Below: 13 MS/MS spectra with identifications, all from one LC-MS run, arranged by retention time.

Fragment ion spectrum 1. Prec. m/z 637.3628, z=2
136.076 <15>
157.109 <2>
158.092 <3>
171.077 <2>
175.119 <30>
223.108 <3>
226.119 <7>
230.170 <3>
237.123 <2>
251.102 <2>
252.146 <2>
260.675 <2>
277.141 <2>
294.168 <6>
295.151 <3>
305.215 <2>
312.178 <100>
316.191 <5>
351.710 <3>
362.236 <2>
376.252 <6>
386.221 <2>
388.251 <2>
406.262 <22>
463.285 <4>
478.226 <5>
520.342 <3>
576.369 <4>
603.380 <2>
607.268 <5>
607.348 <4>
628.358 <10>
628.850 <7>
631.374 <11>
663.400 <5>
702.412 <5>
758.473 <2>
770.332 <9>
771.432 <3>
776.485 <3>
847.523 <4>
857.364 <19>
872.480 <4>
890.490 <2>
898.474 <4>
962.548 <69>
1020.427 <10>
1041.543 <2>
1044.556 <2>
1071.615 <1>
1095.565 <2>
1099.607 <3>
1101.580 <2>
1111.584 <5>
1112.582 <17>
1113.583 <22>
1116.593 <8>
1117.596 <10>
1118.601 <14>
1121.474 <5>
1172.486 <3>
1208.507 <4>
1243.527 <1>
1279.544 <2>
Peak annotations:
175.119  y1
312.178  y2
898.474  y8
376.252  b1
463.285  b2
576.369  b3
663.400  b4
776.485  b5
847.523  b6
962.548  b7
1099.607  b8
157.109  y1-H2O
158.092  y1-NH3
294.168  y2-H2O
295.151  y2-NH3
758.473  b5-H2O
1071.615  a8
628.358  prec-H2O 2+
628.850  prec-NH3 2+
305.215  whole tag
Top candidate: (+304.21)-ASLSLADHR
Reliability: 99%
Molecular formula: C48[13C]7H93N15[15N]2O17; Source protein: Nck-associated protein 1 (Nckap1, P28660); Order taken from the database: none

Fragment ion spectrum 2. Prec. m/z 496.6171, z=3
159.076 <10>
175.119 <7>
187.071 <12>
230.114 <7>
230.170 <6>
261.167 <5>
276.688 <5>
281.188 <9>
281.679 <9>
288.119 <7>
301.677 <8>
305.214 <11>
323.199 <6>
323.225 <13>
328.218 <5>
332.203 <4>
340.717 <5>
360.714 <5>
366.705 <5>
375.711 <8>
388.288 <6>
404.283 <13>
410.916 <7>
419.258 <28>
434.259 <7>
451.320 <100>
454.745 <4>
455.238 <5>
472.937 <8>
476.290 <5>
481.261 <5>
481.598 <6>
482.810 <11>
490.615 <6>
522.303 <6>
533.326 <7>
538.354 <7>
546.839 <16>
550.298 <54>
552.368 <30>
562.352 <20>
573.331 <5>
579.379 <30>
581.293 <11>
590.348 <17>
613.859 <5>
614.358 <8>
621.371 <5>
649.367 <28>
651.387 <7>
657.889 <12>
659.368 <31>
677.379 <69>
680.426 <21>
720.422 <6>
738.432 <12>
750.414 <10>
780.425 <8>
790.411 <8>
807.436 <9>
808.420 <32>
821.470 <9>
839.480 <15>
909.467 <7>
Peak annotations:
451.320  y1
579.379  y2
680.426  y3
340.717  y3 2+
404.283  b1
533.326  b2
590.348  b3
677.379  b4
808.420  b5
909.467  b6
281.679  y2-NH3 2+
332.203  y3-NH3 2+
659.368  b4-H2O
790.411  b5-H2O
562.352  a3
780.425  a5
490.615  prec-H2O 3+
159.076  internal EG-CO
187.071  internal EG
230.114  internal TQ
305.214  whole tag
Top candidate: (+304.21)-VEGSMTQK(+304.21)
Reliability: 99%
Molecular formula: C51[13C]14H112N12[15N]4O20S; Source protein: Exocyst complex component 2 (Exoc2, Q9D4H1); Order taken from the database: none

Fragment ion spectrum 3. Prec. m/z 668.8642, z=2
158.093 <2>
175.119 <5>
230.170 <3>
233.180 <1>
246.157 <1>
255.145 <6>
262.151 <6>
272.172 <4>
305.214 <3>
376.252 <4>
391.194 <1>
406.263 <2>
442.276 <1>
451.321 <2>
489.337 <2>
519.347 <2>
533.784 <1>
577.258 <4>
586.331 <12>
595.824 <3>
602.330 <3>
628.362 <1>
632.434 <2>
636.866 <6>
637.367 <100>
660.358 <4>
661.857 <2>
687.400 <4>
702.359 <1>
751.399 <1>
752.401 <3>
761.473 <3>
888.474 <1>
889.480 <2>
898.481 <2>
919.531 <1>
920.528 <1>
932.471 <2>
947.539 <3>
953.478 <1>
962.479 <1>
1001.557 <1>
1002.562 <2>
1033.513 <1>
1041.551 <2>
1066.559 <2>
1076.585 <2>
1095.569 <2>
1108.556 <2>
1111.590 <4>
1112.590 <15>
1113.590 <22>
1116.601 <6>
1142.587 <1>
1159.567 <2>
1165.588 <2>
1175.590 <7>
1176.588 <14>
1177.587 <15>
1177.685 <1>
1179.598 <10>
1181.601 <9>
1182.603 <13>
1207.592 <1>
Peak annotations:
175.119  y1
272.172  y2
586.331  y5
376.252  b1
489.337  b2
751.399  b4
158.093  y1-NH3
255.145  y2-NH3
687.400  b4-CH4SO
888.474  b6-CH4SO
1001.557  b7-CH4SO
636.866  prec-CH4SO 2+
660.358  prec-NH3 2+
305.214  whole tag
Top candidate: (+304.21)-ALM(+15.99)DSNLPR
Reliability: 90%
Molecular formula: C50[13C]7H98N14[15N]2O18S; Source protein: Huntingtin (Htt, P42859); Order taken from the database: M3-D4, S5-L7

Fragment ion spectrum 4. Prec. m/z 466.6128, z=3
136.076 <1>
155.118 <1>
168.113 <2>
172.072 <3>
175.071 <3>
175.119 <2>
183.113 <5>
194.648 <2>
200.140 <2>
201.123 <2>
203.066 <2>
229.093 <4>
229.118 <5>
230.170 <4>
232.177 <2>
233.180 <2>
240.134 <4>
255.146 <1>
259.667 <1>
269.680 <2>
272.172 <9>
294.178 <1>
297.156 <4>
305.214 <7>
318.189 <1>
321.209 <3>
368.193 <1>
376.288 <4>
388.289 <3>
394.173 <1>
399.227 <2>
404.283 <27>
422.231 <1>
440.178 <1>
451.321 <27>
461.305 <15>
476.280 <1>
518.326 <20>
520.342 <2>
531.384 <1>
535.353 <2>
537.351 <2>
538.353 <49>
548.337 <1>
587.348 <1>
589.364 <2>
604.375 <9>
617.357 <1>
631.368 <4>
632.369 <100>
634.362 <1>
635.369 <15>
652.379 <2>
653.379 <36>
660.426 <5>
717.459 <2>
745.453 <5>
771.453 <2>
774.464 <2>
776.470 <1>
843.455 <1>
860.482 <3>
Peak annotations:
451.321  y1
538.353  y2
269.680  y2 2+
653.379  y3
404.283  b1
461.305  b2
518.326  b3
632.369  b4
745.453  b5
860.482  b6
520.342  y2-H2O
635.369  y3-H2O
318.189  y3-H2O 2+
843.455  b6-NH3
376.288  a1
604.375  a4
717.459  a5
172.072  internal GN
175.071  internal DS-CO
201.123  internal LD-CO
203.066  internal DS
229.093  internal GGN
229.118  internal LD
305.214  whole tag
Top candidate: (+304.21)-VGGNLDSK(+304.21)
Reliability: 99%
Molecular formula: C48[13C]14H106N12[15N]4O19; Order taken from the database: none

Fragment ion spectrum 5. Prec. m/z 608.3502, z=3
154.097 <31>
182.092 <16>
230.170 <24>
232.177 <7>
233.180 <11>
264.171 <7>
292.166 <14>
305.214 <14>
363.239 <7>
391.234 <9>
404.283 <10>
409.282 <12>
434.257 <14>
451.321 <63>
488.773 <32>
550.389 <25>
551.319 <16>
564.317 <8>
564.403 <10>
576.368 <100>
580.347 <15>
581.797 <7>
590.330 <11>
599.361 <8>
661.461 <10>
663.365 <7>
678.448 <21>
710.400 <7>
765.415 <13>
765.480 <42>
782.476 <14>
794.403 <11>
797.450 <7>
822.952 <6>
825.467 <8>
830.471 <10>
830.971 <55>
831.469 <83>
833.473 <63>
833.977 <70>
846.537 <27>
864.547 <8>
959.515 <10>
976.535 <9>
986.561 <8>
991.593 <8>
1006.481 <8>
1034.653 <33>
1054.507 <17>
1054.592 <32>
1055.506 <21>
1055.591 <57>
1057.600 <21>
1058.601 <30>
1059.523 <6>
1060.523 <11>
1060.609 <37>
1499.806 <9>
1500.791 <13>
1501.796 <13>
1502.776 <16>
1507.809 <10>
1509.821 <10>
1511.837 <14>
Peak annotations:
451.321  y1
564.403  y2
661.461  y3
409.282  y4 2+
434.257  b1
663.365  b4
794.403  b5
1006.481  b7
581.797  b8 2+
305.214  whole tag
Top candidate: (+304.21)-EATGMPDRPIK(+304.21)
Reliability: 90%
Molecular formula: C67[13C]14H137N17[15N]4O23S; Source protein: T-cell activation inhibitor, mitochondrial (TCAIM, Q66JZ4); Order taken from the database: A2-G4, P6-D7

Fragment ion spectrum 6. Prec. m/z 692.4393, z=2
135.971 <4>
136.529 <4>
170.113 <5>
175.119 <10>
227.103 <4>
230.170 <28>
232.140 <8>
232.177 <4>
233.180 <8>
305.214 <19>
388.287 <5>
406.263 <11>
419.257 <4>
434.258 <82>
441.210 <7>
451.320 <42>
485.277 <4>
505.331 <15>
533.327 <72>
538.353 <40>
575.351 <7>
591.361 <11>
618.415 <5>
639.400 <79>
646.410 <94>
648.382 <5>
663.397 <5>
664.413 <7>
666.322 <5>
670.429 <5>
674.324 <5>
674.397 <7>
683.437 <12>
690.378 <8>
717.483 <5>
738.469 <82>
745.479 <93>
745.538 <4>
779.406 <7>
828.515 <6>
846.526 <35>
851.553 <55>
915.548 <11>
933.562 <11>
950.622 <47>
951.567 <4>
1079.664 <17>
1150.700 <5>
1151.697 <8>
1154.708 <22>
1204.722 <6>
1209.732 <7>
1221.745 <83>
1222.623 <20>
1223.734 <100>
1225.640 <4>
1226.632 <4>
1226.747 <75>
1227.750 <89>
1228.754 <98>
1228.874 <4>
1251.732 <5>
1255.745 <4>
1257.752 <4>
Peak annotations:
451.320  y1
538.353  y2
639.400  y3
738.469  y4
851.553  y5
950.622  y6
434.258  b1
533.327  b2
646.410  b3
745.479  b4
846.526  b5
933.562  b6
828.515  b5-H2O
915.548  b6-H2O
406.263  a1
505.331  a2
618.415  a3
717.483  a4
683.437  prec-H2O 2+
305.214  whole tag
Top candidate: (+304.21)-EVIVTSK(+304.21)
Reliability: 99%
Molecular formula: C50[13C]14H112N10[15N]4O18; Source protein: Cyclin-dependent kinase 12 (Cdk12, Q14AX6); Order taken from the database: none

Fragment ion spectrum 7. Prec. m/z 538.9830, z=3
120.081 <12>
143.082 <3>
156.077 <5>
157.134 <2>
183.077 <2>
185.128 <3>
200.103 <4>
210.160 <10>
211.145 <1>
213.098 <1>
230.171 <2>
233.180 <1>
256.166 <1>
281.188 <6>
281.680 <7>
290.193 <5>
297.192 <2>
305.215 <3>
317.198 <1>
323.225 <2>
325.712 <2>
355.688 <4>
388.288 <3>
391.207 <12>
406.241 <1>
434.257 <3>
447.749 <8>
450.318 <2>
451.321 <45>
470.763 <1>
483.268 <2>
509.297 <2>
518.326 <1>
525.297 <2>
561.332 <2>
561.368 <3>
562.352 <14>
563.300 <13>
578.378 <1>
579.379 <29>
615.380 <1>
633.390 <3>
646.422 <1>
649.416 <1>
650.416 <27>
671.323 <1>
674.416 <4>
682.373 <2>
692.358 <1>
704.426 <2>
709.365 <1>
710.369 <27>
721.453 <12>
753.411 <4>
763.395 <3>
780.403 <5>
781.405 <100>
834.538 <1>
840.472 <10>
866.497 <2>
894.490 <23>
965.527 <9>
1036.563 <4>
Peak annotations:
451.321  y1
579.379  y2
290.193  y2 2+
650.416  y3
325.712  y3 2+
721.453  y4
834.538  y5
434.257  b1
563.300  b2
710.369  b3
781.405  b4
894.490  b5
965.527  b6
1036.563  b7
561.368  y2-H2O
562.352  y2-NH3
281.680  y2-NH3 2+
633.390  y3-NH3
317.198  y3-NH3 2+
704.426  y4-NH3
692.358  b3-H2O
763.395  b4-H2O
682.373  a3
753.411  a4
866.497  a5
143.082  internal AA
157.134  internal AL-CO
185.128  internal AL
200.103  internal AQ
256.166  internal ALA
120.081  imm. F
305.215  whole tag
Top candidate: (+304.21)-EEFALAAQK(+304.21)
Reliability: 99%
Molecular formula: C61[13C]14H121N13[15N]4O21; Source protein: Electrogenic aspartate/glutamate antiporter SLC25A13, mitochondrial (Slc25a13, Q9QXX4); Order taken from the database: none

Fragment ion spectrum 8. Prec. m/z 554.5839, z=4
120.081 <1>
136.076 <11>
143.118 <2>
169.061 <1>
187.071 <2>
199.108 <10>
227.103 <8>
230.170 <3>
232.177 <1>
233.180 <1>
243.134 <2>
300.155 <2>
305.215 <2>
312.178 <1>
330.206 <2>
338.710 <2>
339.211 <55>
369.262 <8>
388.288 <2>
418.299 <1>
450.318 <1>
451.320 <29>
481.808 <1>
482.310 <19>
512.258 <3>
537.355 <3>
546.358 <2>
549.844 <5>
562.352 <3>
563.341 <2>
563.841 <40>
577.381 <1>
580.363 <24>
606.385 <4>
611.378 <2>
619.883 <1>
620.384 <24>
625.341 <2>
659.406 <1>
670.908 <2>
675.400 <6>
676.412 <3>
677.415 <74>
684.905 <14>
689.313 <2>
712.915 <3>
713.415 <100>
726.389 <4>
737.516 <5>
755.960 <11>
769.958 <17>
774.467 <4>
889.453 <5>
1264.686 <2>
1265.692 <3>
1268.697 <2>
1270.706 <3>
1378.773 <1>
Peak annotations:
451.320  y1
580.363  y2
677.415  y3
339.211  y3 2+
737.516  b1
369.262  b1 2+
482.310  b3 2+
563.841  b4 2+
620.384  b5 2+
684.905  b6 2+
713.415  b7 2+
769.958  b8 2+
562.352  y2-H2O
563.341  y2-NH3
659.406  y3-H2O
330.206  y3-H2O 2+
611.378  b5-H2O 2+
169.061  internal EG-H2O
187.071  internal EG
199.108  internal PE-CO
227.103  internal PE
243.134  internal LE
300.155  internal LEG
689.313  internal PEYLEG
136.076  imm. Y
305.215  whole tag
Top candidate: (+304.21)-K(+304.21)PEYLEGLPEK(+304.21)
Reliability: 99%
Molecular formula: C84[13C]21H170N16[15N]6O28; Order taken from the database: P2-E3

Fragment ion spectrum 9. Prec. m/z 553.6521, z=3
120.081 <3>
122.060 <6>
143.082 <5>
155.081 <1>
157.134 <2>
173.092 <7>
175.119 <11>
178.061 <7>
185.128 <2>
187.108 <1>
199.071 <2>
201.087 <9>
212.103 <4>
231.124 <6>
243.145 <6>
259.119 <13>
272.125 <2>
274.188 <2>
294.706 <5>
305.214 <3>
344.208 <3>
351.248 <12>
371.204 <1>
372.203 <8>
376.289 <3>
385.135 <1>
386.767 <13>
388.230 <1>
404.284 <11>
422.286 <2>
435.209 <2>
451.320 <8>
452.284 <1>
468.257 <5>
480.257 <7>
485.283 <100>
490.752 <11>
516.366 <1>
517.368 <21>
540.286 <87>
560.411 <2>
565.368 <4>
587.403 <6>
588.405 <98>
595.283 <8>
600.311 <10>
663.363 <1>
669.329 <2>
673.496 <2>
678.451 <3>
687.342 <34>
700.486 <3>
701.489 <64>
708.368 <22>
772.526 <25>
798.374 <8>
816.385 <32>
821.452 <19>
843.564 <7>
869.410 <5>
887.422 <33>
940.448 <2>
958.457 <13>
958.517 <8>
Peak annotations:
175.119  y1
274.188  y2
388.230  y3
485.283  y4
243.145  y4 2+
600.311  y5
687.342  y6
816.385  y7
887.422  y8
958.457  y9
404.284  b1
517.368  b2
588.405  b3
701.489  b4
772.526  b5
843.564  b6
371.204  y3-NH3
468.257  y4-NH3
669.329  y6-H2O
798.374  y7-H2O
869.410  y8-H2O
435.209  y8-H2O 2+
940.448  y9-H2O
376.289  a1
560.411  a3
673.496  a4
143.082  internal AA
157.134  internal LA-CO
173.092  internal AE-CO
185.128  internal LA
201.087  internal AE
212.103  internal PN
272.125  internal AAE
305.214  whole tag
Top candidate: (+304.21)-VLALAAESDPNVR
Reliability: 99%
Molecular formula: C66[13C]7H124N18[15N]2O23; Order taken from the database: none

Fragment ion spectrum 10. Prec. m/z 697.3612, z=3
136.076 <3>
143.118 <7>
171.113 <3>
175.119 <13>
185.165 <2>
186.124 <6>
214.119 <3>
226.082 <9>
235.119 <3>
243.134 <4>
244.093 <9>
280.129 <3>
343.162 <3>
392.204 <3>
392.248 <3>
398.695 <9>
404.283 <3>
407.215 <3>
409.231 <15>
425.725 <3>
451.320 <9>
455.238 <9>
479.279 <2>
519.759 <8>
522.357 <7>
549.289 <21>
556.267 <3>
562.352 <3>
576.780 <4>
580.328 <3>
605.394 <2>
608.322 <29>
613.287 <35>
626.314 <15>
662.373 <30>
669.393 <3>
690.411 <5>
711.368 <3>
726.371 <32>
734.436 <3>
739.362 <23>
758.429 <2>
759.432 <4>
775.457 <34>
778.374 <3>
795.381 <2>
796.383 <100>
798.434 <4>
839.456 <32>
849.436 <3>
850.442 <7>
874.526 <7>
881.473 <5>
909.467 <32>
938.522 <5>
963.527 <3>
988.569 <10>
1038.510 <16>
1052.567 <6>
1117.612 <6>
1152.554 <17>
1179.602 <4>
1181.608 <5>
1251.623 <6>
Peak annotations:
175.119  y1
409.231  y3
556.267  y4
613.287  y5
726.371  y6
839.456  y7
938.522  y8
1052.567  y9
1181.608  y10
392.248  b1
479.279  b2
608.322  b3
739.362  b4
796.383  b5
909.467  b6
1038.510  b7
1152.554  b8
1251.623  b9
392.204  y3-NH3
549.289  y5-CH4SO
662.373  y6-CH4SO
775.457  y7-CH4SO
874.526  y8-CH4SO
988.569  y9-CH4SO
1117.612  y10-CH4SO
778.374  b5-H2O
580.328  a3
711.368  a4
881.473  a6
143.118  internal GI-CO
171.113  internal GI
186.124  internal NV-CO
214.119  internal NV
226.082  internal EN-H2O
235.119  internal PH
243.134  internal IE
244.093  internal EN
343.162  internal ENV
Top candidate: (+304.21)-SSEMGIENVILGM(+15.99)PHR
Reliability: 99%
Molecular formula: C82[13C]7H149N23[15N]2O28S2; Source protein: 2-oxoglutarate dehydrogenase-like, mitochondrial (Ogdhl, E9Q7L0); Order taken from the database: P14-H15

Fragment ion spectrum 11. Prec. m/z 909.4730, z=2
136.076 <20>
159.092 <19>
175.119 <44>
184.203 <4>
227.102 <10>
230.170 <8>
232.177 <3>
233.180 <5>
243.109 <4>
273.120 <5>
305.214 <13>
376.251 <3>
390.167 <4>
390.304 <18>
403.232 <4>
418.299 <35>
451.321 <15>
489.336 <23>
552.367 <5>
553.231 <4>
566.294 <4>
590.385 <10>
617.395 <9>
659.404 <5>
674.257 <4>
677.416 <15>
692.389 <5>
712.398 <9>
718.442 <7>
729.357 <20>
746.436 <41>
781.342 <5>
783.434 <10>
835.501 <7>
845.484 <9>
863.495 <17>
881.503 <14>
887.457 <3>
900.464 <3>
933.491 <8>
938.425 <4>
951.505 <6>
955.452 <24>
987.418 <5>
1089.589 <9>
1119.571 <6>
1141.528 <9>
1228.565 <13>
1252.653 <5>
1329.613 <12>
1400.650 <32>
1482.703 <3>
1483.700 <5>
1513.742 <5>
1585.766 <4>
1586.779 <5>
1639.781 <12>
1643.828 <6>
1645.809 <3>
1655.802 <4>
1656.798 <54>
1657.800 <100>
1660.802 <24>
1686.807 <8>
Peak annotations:
175.119  y1
403.232  y3
566.294  y4
729.357  y5
955.452  y7
1141.528  y8
1228.565  y9
1329.613  y10
1400.650  y11
418.299  b1
489.336  b2
590.385  b3
677.416  b4
863.495  b5
1089.589  b7
1252.653  b8
1643.828  b11
273.120  y2-NH3
938.425  y7-NH3
659.404  b4-H2O
845.484  b5-H2O
390.304  a1
835.501  a5
900.464  prec-H2O 2+
227.102  internal PE
390.167  internal PEY
553.231  internal PEYY
781.342  internal PEYYID
136.076  imm. Y
159.092  imm. W
305.214  whole tag
Top candidate: (+304.21)-LATSWPEYYIDR
Reliability: 99%
Molecular formula: C79[13C]7H125N17[15N]2O24; Source protein: Disheveled-associated activator of morphogenesis 2 (Daam2, Q80U19); Order taken from the database: P6-E7, I10-D11

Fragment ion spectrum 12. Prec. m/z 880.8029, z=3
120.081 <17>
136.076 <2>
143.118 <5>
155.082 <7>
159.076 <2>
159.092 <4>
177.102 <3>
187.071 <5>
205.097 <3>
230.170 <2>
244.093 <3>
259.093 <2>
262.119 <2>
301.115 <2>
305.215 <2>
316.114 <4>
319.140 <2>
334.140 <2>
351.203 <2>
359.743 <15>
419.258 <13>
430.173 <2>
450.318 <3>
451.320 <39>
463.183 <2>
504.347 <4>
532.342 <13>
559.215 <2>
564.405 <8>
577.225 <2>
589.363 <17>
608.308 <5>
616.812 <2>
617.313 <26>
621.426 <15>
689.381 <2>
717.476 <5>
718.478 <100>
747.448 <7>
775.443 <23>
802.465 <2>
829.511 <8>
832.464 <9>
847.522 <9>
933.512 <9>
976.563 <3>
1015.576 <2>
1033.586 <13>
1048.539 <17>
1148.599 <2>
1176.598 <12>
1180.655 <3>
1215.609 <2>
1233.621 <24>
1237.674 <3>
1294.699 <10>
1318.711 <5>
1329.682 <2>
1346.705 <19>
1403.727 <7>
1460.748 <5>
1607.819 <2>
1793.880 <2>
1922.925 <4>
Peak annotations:
451.320  y1
564.405  y2
621.426  y3
718.478  y4
359.743  y4 2+
847.522  y5
976.563  y6
1033.586  y7
1180.655  y8
1237.674  y9
1294.699  y10
419.258  b1
532.342  b2
589.363  b3
775.443  b4
832.464  b5
933.512  b6
1048.539  b7
1176.598  b8
1233.621  b9
1346.705  b10
1403.727  b11
1460.748  b12
1607.819  b13
1793.880  b15
1922.925  b16
829.511  y5-H2O
1015.576  y7-H2O
1215.609  b9-H2O
1329.682  b10-NH3
504.347  a2
747.448  a4
1148.599  a8
1318.711  a10
155.082  internal PG
159.076  internal GT
177.102  internal GF-CO
187.071  internal GE
205.097  internal GF
244.093  internal DQ
259.093  internal EE
262.119  internal GGF
301.115  internal DQG
316.114  internal GEE
319.140  internal GGFG
334.140  internal FGE
463.183  internal FGEE
120.081  imm. F
159.092  imm. W
305.215  whole tag
Top candidate: (+304.21)-NIGWGTDQGIGGFGEEPGIK(+304.21)
Reliability: 99%
Molecular formula: C106[13C]14H184N26[15N]4O36; Source protein: Immediate early response 3-interacting protein 1 (Ier3ip1, Q9CR20); Order taken from the database: none

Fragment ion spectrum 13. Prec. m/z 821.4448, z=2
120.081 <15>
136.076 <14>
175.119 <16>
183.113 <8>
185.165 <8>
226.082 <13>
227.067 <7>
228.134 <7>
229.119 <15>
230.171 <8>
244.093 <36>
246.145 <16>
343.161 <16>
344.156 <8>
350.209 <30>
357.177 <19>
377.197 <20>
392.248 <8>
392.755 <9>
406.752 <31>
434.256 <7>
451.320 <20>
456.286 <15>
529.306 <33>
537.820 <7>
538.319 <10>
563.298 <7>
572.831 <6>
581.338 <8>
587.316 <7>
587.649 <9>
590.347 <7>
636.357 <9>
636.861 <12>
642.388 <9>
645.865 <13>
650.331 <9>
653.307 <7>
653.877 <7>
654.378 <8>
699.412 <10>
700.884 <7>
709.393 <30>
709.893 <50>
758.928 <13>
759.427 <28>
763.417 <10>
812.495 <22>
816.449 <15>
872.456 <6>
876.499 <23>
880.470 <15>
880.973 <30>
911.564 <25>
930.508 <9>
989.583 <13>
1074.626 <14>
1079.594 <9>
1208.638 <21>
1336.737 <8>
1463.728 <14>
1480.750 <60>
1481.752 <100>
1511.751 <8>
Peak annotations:
175.119  y1
377.197  y3
653.307  y5
1079.594  y9
1208.638  y10
434.256  b1
563.298  b2
650.331  b3
763.417  b4
876.499  b5
989.583  b6
1336.737  b9
120.081  imm. F
Top candidate: (+304.21)-EESLLLFEAMR
Reliability: 99%
Molecular formula: C67[13C]7H121N15[15N]2O22S; Source protein: Glutamine--tRNA ligase (Qars1, Q8BML9); Order taken from the database: F7-E8

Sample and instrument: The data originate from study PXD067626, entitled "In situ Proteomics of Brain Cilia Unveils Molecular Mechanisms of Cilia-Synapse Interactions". Source species: Mus musculus. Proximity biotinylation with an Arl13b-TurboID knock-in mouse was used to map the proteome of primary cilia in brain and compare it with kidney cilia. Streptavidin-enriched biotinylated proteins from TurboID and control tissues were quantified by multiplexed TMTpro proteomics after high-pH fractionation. Streptavidin bead enrichment of biotinylated proteins, on-bead trypsin digestion, TMTpro labelling, pooling, high-pH reversed-phase fractionation (6 or 12 fractions); nanoLC on Accucore C18 with FAIMS on Orbitrap Exploris 480 or Ascend, HCD MS2. The sample: extract: streptavidin-enriched biotinylated proteins; fraction: fraction 6. Digested with trypsin. Acquired with HCD fragmentation.